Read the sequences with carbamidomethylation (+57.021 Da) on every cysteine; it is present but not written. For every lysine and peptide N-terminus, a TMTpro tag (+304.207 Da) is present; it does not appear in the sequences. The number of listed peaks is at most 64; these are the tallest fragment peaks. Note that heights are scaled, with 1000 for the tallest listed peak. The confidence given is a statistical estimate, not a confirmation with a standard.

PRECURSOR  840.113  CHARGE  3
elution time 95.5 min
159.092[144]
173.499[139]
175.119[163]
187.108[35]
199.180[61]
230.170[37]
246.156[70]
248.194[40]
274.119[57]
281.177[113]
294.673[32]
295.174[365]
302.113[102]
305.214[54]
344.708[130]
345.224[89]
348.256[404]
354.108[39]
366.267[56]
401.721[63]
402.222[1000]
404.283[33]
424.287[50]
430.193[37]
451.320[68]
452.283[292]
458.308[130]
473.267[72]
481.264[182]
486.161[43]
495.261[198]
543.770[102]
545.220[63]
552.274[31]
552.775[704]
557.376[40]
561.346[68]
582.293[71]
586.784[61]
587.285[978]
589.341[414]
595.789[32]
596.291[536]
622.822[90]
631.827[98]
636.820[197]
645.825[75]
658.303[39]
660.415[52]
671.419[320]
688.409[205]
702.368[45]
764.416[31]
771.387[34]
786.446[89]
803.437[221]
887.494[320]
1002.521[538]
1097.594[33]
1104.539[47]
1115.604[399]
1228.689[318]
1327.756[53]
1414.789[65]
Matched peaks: 175.119 [y1+], 246.156 [y2+], 345.224 [y3+], 458.308 [y4+], 557.376 [y5+], 671.419 [y6+], 786.446 [y7+], 887.494 [y8+], 1002.521 [y9+], 1115.604 [y10+], 1228.689 [y11+], 1327.756 [y12+], 1414.789 [y13+], 452.283 [b1+], 589.341 [b2+], 295.174 [b2++], 688.409 [b3+], 344.708 [b3++], 803.437 [b4+], 402.222 [b4++], 495.261 [b5++], 1104.539 [b6+], 552.775 [b6++], 596.291 [b7++], 645.825 [b8++], 702.368 [b9++], 1097.594 [y10-H2O+], 543.770 [b6-H2O++], 587.285 [b7-H2O++], 636.820 [b8-H2O++], 424.287 [a1+], 561.346 [a2+], 660.415 [a3+], 187.108 [internal SV], 274.119 [internal DW-CO], 302.113 [internal DW], 430.193 [internal TDNV], 159.092 [imm. W], 305.214 [whole tag]
Match: FHVDWDSVLIDTDNVIVAR
Match probability: 99%
Formula: C108[13C]7H177N27[15N]2O34
Monoisotopic mass: 2517.3188 Da
Source protein: Inactive dipeptidyl peptidase 10 (Dpp10, Q6Q629)
Taxon: Rattus norvegicus
Measured neutral mass: 2517.317 Da
Order taken from the database: none

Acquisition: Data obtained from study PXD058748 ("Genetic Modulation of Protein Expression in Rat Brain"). This sample is of Rattus norvegicus origin. Experimental condition: material: whole brain. Proteins were cut into peptides with trypsin. Instrument used: Orbitrap Fusion. Fragmentation used: HCD.